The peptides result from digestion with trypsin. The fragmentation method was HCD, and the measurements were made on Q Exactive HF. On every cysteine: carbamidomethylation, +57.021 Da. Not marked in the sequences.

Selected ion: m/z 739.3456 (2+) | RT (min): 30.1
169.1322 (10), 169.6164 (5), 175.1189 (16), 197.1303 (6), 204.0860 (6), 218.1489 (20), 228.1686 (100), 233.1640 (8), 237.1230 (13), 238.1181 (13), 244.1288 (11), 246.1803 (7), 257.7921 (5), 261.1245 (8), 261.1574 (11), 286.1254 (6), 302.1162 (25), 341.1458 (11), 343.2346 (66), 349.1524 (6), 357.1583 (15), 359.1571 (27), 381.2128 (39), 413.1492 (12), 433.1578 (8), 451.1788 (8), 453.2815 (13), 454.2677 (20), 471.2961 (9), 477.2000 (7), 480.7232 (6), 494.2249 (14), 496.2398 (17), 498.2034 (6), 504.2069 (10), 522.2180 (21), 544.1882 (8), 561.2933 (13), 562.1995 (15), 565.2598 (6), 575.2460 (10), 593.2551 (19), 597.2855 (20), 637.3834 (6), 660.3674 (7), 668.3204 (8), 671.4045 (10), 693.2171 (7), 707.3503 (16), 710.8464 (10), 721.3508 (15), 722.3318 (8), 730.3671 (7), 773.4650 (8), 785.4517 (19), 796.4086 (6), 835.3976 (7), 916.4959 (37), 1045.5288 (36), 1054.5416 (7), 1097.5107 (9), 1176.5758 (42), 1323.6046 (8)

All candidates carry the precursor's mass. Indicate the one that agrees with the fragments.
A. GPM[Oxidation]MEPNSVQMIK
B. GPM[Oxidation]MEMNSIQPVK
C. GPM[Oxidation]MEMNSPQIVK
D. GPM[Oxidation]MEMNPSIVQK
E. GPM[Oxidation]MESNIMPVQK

B.

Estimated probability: 99%
Labelled peaks: 246.1803 = y2 +VK | 343.2346 = y3 +P | 471.2961 = y4 +Q | 671.4045 = y6 +SI | 785.4517 = y7 +N | 916.4959 = y8 +M | 1045.5288 = y9 +E | 1176.5758 = y10 +M | 1323.6046 = y11 +M[Oxidation] | 710.8464 = y12++ +P | 302.1162 = b3 +GPM[Oxidation] | 433.1578 = b4 +M | 562.1995 = b5 +E | 228.1686 = y2-H2O | 453.2815 = y4-H2O | 454.2677 = y4-NH3 | 238.1181 = b3-CH4SO | 498.2034 = b5-CH4SO | 544.1882 = b5-H2O | 707.3503 = prec-CH4SO++